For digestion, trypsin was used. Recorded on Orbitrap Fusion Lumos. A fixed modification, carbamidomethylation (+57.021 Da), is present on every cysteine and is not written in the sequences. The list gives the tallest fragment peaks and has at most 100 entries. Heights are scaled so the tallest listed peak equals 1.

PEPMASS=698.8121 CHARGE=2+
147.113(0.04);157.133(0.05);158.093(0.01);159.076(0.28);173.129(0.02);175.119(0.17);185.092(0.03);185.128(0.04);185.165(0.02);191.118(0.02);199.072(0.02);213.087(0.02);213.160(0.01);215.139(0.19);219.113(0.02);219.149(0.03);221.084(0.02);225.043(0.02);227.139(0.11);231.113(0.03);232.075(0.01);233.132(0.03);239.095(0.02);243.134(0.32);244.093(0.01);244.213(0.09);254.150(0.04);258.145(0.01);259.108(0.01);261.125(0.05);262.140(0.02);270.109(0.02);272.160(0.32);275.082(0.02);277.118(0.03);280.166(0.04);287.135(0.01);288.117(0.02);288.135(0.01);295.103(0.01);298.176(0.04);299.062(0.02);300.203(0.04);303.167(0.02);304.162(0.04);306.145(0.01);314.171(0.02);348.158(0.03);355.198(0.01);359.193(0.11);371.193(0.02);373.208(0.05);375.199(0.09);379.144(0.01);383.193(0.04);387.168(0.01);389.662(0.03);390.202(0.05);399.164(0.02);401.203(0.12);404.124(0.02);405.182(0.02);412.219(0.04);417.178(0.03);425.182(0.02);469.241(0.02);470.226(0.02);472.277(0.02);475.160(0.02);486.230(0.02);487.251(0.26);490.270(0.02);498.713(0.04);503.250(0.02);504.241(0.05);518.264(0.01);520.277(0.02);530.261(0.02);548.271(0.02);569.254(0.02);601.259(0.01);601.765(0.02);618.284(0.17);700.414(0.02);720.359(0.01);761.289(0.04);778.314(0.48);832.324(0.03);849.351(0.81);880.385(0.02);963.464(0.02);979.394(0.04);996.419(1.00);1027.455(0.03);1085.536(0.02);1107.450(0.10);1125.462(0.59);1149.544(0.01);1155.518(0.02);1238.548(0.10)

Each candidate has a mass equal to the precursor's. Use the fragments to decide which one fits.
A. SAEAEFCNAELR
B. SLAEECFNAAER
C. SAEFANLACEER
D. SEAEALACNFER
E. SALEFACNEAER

Answer: E
Matches (b and y ions) = 4 for A, 8 for B, 5 for C, 3 for D and 17 for E.

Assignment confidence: high, 99%
What each peak is: 157.133: int. AL-CO, 158.093: y1-NH3, 159.076: b2, 175.119: y1, 185.128: int. AL, 191.118: int. FA-CO, 219.113: int. FA, 232.075: int. AC, 244.093: int. NE, 254.150: b3-H2O, 259.108: int. EF-H2O, 272.160: b3, 275.082: int. CN, 277.118: int. EF, 287.135: y2-NH3, 304.162: y2, 314.171: int. ALE, 348.158: int. EFA, 373.208: a4, 375.199: y3, 379.144: int. FAC, 383.193: b4-H2O, 389.662: y6(2+), 390.202: int. LEF, 401.203: b4, 404.124: int. CNE, 425.182: y7(2+), 475.160: int. ACNE, 486.230: y4-H2O, 498.713: y8(2+), 504.241: y4, 520.277: a5, 530.261: b5-H2O, 548.271: b5, 601.259: y5-NH3, 618.284: y5, 761.289: y6-NH3, 778.314: y6, 832.324: y7-NH3, 849.351: y7, 979.394: y8-NH3, 996.419: y8, 1107.450: y9-H2O, 1125.462: y9, 1238.548: y10
Another precursor seems to contribute: IEQFCM(+15.99)TLPDK (2+), giving 147.113: y1, 243.134: b2, 262.140: y2, 359.193: y3, 371.193: b3, 472.277: y4, 518.264: b4, 720.359: y6, 880.385: y7, 1027.455: y8, 1155.518: y9